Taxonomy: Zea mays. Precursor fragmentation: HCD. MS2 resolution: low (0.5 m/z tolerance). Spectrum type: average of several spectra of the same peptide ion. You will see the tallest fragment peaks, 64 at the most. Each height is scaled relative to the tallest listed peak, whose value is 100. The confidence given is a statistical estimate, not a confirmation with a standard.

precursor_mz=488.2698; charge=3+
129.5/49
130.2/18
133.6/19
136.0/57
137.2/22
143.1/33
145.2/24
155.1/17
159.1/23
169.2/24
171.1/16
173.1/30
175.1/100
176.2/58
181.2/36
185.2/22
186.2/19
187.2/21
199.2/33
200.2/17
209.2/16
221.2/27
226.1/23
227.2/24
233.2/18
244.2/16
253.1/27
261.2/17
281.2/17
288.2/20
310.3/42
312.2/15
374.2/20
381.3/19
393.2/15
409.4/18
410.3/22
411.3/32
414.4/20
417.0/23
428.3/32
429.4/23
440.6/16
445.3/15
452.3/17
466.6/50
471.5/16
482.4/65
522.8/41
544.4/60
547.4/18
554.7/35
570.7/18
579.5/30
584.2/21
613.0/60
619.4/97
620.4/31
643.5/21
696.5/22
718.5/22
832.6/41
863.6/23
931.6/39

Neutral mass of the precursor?
1461.788 Da; that is (m/z − 1.00728) times 3.

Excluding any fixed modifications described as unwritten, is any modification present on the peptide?
Reportable modification: yes; oxidation on M3.

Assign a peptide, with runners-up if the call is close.
1. GTM(ox)LLVNVHAVHR | 99%

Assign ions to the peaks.
b2	159.1
y1	175.1
b3-H2O	288.2
y5++	310.3
y2	312.2
y3	411.3
y7++	417.0
y8++	466.6
y4	482.4
y9++	522.8
y10++	579.5
y5	619.4
y5 M+1	620.4
y6	718.5
y7	832.6
y8	931.6

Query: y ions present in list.
y1, y2, y3, y4, y5, y6, y7, y8, y9 and y10.